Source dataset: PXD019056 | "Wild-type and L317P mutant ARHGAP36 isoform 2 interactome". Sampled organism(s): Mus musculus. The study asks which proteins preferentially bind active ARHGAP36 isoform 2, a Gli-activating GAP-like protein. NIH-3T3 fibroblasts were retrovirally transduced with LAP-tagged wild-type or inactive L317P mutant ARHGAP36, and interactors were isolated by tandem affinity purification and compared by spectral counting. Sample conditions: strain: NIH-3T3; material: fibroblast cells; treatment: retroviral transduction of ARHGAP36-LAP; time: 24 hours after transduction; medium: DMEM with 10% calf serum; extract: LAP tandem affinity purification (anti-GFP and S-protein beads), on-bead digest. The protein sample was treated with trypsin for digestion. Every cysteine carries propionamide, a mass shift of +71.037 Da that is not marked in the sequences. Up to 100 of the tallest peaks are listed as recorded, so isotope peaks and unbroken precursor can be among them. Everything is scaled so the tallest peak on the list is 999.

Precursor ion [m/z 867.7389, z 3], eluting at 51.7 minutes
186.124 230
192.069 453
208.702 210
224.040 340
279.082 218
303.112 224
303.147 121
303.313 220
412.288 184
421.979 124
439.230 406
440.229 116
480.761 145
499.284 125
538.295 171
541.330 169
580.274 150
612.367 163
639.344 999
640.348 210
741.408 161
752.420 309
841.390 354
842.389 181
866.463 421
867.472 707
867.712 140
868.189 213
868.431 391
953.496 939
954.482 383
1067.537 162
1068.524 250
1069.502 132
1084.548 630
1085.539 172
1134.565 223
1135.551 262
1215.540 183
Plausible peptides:
1. GKLIEAEDNMNCQMSNITVTYR	0.99
Mods: only the fixed ones; Formula: C107H177N31O38S3; Error: -3.2 ppm; Intensity explained: 44%; Cleavages seen: 11 of 21; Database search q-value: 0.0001; From protein: Small nuclear ribonucleoprotein Sm D3 (Snrpd3, P62320); Order not fixed by the main ion series: G1-K2, D8-Q13, S15-N16, T20-R22
Fragment ions: [(439.230, "y3"), (538.295, "y4"), (639.344, "y5"), (752.420, "y6"), (953.496, "y8"), (1084.548, "y9"), (186.124, "b2"), (412.288, "b4"), (541.330, "b5"), (612.367, "b6"), (741.408, "b7"), (303.112, "internal CQ"), (440.229, "y3 isotope"), (640.348, "y5 isotope")]